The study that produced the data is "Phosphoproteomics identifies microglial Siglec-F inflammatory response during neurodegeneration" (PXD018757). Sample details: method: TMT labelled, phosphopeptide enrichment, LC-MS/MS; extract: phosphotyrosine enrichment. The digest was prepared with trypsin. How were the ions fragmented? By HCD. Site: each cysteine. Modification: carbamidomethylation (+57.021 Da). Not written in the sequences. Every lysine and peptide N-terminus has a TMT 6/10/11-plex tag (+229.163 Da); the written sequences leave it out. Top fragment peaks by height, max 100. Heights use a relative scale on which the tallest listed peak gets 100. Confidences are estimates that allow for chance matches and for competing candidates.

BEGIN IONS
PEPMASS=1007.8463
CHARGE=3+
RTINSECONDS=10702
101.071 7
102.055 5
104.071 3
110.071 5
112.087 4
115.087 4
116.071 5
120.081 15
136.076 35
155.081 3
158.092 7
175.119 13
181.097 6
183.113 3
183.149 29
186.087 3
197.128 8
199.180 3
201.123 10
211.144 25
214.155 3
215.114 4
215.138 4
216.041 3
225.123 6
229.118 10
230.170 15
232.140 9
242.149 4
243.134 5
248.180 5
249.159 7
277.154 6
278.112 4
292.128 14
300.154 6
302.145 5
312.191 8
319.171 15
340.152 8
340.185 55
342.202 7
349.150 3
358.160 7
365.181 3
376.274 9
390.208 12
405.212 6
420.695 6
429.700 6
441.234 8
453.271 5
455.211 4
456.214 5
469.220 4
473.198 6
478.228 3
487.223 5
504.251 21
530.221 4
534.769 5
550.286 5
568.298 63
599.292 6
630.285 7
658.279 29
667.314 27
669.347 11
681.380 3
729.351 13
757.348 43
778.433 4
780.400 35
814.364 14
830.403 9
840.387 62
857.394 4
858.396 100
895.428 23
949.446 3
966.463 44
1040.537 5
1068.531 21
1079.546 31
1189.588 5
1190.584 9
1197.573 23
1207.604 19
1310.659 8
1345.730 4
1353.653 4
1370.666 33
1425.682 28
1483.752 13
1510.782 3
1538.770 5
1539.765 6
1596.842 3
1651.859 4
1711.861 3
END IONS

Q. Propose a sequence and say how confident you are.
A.
* Y(+79.97)GQVTPLEIDILYQLADLYNASGR [99%]

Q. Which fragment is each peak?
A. 175.119: y1, 232.140: y2, 319.171: y3, 390.208: y4, 504.251: y5, 667.314: y6, 780.400: y7, 895.428: y8, 966.463: y9, 1079.546: y10, 1207.604: y11, 1370.666: y12, 1483.752: y13, 1596.842: y14, 1711.861: y15, 473.198: b1, 530.221: b2, 658.279: b3, 757.348: b4, 858.396: b5, 1068.531: b7, 1197.573: b8, 1310.659: b9, 1425.682: b10, 1538.770: b11, 1651.859: b12, 158.092: y1-NH3, 215.114: y2-NH3, 302.145: y3-NH3, 487.223: y5-NH3, 1189.588: y11-H2O, 1190.584: y11-NH3, 1353.653: y12-NH3, 840.387: b5-H2O, 630.285: a3, 729.351: a4, 830.403: a5, 1040.537: a7, 1510.782: a11, 183.113: int VT-H2O, 183.149: int PL-CO, 186.087: int GQ, 201.123: int VT, 211.144: int PL, 214.155: int QL-CO, 215.138: int LE-CO, 225.123: int LE-H2O, 229.118: int ID, 242.149: int QL, 243.134: int LE, 249.159: int LY-CO, 277.154: int LY, 278.112: int YN, 292.128: int YQ, 300.154: int LAD, 312.191: int TPL, 340.152: int EID-H2O, 340.185: int PLE, 342.202: int IDI, 349.150: int YNA, 358.160: int EID, 405.212: int LYQ, 441.234: int TPLE, 453.271: int PLEI, 568.298: int PLEID, 681.380: int PLEIDI, 101.071: Imm-Q, 102.055: Imm-E, 112.087: Imm-R-NH3, 136.076: Imm-Y, 216.041: Imm-Y(ph), 230.170: intact tag, 1539.765: b11 isotope

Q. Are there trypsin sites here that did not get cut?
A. Zero missed sites.